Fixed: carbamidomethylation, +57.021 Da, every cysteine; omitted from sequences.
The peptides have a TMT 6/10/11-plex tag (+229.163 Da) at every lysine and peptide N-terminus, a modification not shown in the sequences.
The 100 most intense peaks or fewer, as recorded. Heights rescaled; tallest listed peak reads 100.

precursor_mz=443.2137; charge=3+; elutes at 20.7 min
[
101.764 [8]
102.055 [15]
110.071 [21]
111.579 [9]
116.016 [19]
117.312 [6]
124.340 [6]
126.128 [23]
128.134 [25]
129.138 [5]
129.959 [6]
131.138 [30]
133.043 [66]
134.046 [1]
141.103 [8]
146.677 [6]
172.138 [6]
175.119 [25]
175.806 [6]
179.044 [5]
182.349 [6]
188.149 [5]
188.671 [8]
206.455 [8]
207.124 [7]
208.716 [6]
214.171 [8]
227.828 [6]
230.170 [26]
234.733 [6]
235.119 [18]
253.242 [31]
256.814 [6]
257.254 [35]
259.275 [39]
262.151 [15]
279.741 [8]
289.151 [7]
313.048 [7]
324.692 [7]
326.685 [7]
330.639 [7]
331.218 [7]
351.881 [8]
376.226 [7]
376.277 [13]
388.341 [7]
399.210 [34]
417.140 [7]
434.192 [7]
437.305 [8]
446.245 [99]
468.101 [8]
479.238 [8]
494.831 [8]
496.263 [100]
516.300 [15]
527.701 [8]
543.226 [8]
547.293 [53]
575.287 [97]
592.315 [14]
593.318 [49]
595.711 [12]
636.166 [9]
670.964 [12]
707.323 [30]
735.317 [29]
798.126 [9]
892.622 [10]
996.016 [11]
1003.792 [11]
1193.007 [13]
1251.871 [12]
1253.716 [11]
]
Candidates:
#1 TDECPPHSR [99%]
Modified residues: only the fixed ones
Elemental formula: C51[13C]4H87N16[15N]O19S
Precursor error: +0.2 ppm
Source protein: Fibrillin 1 (MGAL_10B036187, A0A8B6GUZ8)
Location: 957-965
Order not fixed by the main ion series: none
Ion assignments:
102.06 Imm-E
110.07 Imm-H
126.13 tag reporter
128.13 tag reporter
129.14 tag reporter
131.14 tag reporter
133.04 Imm-C(cam)
134.05 Imm-C(cam)+i
175.12 y1
207.12 int(PH-CO)
230.17 cleaved tag
235.12 int(PH)
262.15 y2
331.22 b1
399.21 y3
446.25 b2
479.24 y4-NH3
496.26 y4
547.29 a3
575.29 b3
593.32 y5
707.32 a4
735.32 b4

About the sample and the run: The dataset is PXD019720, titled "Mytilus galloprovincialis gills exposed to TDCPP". The sample comes from Mytilus galloprovincialis. Proteolysis was carried out with trypsin. The instrument was LTQ Orbitrap Elite.